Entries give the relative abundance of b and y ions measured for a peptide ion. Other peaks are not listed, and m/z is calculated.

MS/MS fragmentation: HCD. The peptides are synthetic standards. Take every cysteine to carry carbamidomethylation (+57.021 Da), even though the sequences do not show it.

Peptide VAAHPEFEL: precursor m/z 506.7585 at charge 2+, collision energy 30
132.102 (I=100) = y1
171.113 (I=29) = b2
242.150 (I=23) = b3
261.145 (I=4) = y2
303.156 (I=11) = b6++
376.690 (I=4) = b7++
379.209 (I=55) = b4
441.211 (I=9) = b8++
605.304 (I=29) = b6
634.308 (I=11) = y5
752.373 (I=60) = b7
842.404 (I=4) = y7
881.415 (I=75) = b8
913.441 (I=8) = y8

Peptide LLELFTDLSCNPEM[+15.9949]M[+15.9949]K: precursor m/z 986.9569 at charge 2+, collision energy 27
147.113 (I=4) = y1
227.175 (I=57) = b2
294.148 (I=15) = y2
356.218 (I=100) = b3
441.184 (I=19) = y3
469.302 (I=34) = b4
570.226 (I=5) = y4
571.238 (I=2) = y9++
616.370 (I=15) = b5
667.279 (I=68) = y5
679.275 (I=3) = y11++
717.418 (I=4) = b6
752.809 (I=5) = y12++
781.322 (I=22) = y6
809.352 (I=3) = y13++
832.445 (I=18) = b7
873.873 (I=2) = y14++
941.353 (I=27) = y7
945.529 (I=10) = b8
1028.385 (I=57) = y8
1032.561 (I=4) = b9
1141.469 (I=21) = y9
1256.496 (I=26) = y10
1306.635 (I=3) = b11
1357.543 (I=45) = y11
1504.612 (I=27) = y12
1617.696 (I=7) = y13
1746.738 (I=3) = y14

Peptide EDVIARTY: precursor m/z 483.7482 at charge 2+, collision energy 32
182.081 (I=6) = y1
245.077 (I=27) = b2
283.129 (I=9) = y2
312.179 (I=3) = y5++
344.145 (I=6) = b3
393.211 (I=2) = b7++
439.230 (I=16) = y3
510.267 (I=100) = y4
623.351 (I=76) = y5
722.420 (I=23) = y6
837.446 (I=6) = y7

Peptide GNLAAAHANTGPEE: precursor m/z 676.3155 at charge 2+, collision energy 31
148.060 (I=39) = y1
172.072 (I=72) = b2
277.103 (I=10) = y2
285.156 (I=61) = b3
356.193 (I=18) = b4
374.156 (I=100) = y3
431.177 (I=28) = y4
489.741 (I=6) = b11++
532.225 (I=12) = y5
635.326 (I=11) = b7
646.268 (I=9) = y6
706.363 (I=19) = b8
820.406 (I=31) = b9
854.364 (I=12) = y8
921.454 (I=28) = b10
925.401 (I=17) = y9
978.475 (I=79) = b11
996.438 (I=35) = y10
1067.475 (I=33) = y11
1204.571 (I=13) = b13

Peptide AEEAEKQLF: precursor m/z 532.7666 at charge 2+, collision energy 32
166.086 (I=98) = y1
201.087 (I=100) = b2
279.170 (I=11) = y2
330.130 (I=26) = b3
401.167 (I=9) = b4
407.229 (I=5) = y3
530.209 (I=13) = b5
535.324 (I=21) = y4
658.304 (I=10) = b6
664.366 (I=16) = y5
735.404 (I=22) = y6
786.363 (I=51) = b7
864.446 (I=30) = y7
899.447 (I=16) = b8

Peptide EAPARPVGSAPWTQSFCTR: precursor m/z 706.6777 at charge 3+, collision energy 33
175.119 (I=10) = y1
201.087 (I=8) = b2
276.167 (I=7) = y2
436.197 (I=13) = y3
450.206 (I=2) = y7++
468.749 (I=2) = b10++
517.275 (I=4) = b11++
525.278 (I=7) = b5
543.245 (I=2) = y8++
583.266 (I=43) = y4
591.772 (I=31) = y9++
660.838 (I=2) = b13++
670.298 (I=75) = y5
778.421 (I=2) = b8
798.356 (I=66) = y6
865.453 (I=12) = b9
875.428 (I=2) = y15++
899.404 (I=100) = y7
910.947 (I=2) = y16++
936.490 (I=81) = b10
959.473 (I=41) = y17++
1085.483 (I=28) = y8
1182.536 (I=26) = y9
1219.622 (I=5) = b12

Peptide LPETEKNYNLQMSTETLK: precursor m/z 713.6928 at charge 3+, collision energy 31
147.113 (I=77) = y1
211.144 (I=42) = b2
260.197 (I=22) = y2
340.187 (I=13) = b3
361.245 (I=28) = y3
488.243 (I=6) = b8++
490.287 (I=10) = y4
545.264 (I=15) = b9++
570.277 (I=10) = b5
591.335 (I=11) = y5
601.806 (I=10) = b10++
664.332 (I=11) = y11++
678.367 (I=72) = y6
698.372 (I=11) = b6
785.401 (I=17) = y13++
809.407 (I=100) = y7
812.415 (I=9) = b7
849.922 (I=11) = y14++
900.446 (I=22) = y15++
937.466 (I=48) = y8
964.967 (I=18) = y16++
975.478 (I=15) = b8
1013.494 (I=24) = y17++
1050.550 (I=25) = y9
1089.521 (I=14) = b9
1164.593 (I=18) = y10
1327.656 (I=9) = y11

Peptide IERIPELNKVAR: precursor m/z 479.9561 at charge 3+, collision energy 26
175.119 (I=16) = y1
237.163 (I=9) = y4++
246.156 (I=14) = y2
294.185 (I=22) = y5++
305.190 (I=5) = b5++
345.224 (I=69) = y3
350.727 (I=50) = y6++
369.711 (I=28) = b6++
399.235 (I=14) = b3
426.253 (I=12) = b7++
463.775 (I=12) = y8++
473.319 (I=42) = y4
483.274 (I=8) = b8++
512.319 (I=23) = b4
547.322 (I=8) = b9++
587.362 (I=66) = y5
596.856 (I=8) = b10++
598.367 (I=11) = y10++
662.888 (I=33) = y11++
700.446 (I=14) = y6
738.414 (I=100) = b6
829.489 (I=6) = y7
851.499 (I=34) = b7
965.541 (I=25) = b8

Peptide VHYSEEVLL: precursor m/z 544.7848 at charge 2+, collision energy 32
132.102 (I=34) = y1
237.135 (I=21) = b2
245.186 (I=30) = y2
400.198 (I=23) = b3
487.230 (I=6) = b4
616.273 (I=13) = b5
745.315 (I=100) = b6
844.384 (I=72) = b7
957.468 (I=9) = b8

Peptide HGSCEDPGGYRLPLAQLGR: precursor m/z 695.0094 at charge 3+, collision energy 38
175.119 (I=9) = y1
195.088 (I=24) = b2
232.140 (I=2) = y2
282.120 (I=3) = b3
442.150 (I=1) = b4
473.283 (I=1) = y4
544.320 (I=3) = y5
571.193 (I=2) = b5
593.856 (I=1) = y10++
657.404 (I=2) = y6
686.220 (I=14) = b6
699.404 (I=100) = y13++
754.457 (I=16) = y7
867.541 (I=6) = y8
901.454 (I=2) = y16++
944.970 (I=6) = y17++
973.481 (I=10) = y18++

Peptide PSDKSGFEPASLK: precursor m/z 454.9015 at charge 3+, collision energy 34
147.113 (I=40) = y1
185.092 (I=8) = b2
258.163 (I=30) = y5++
260.197 (I=17) = y2
286.637 (I=2) = b6++
300.119 (I=10) = b3
347.229 (I=30) = y3
360.172 (I=5) = b7++
418.266 (I=23) = y4
424.693 (I=12) = b8++
428.214 (I=8) = b4
473.219 (I=9) = b9++
508.738 (I=6) = b10++
515.319 (I=100) = y5
532.293 (I=14) = y10++
552.254 (I=2) = b11++
572.267 (I=4) = b6
589.806 (I=4) = y11++
633.322 (I=22) = y12++
644.361 (I=11) = y6
719.336 (I=5) = b7
791.430 (I=4) = y7
848.451 (I=14) = y8
935.483 (I=27) = y9
1063.578 (I=1) = y10
1103.500 (I=2) = b11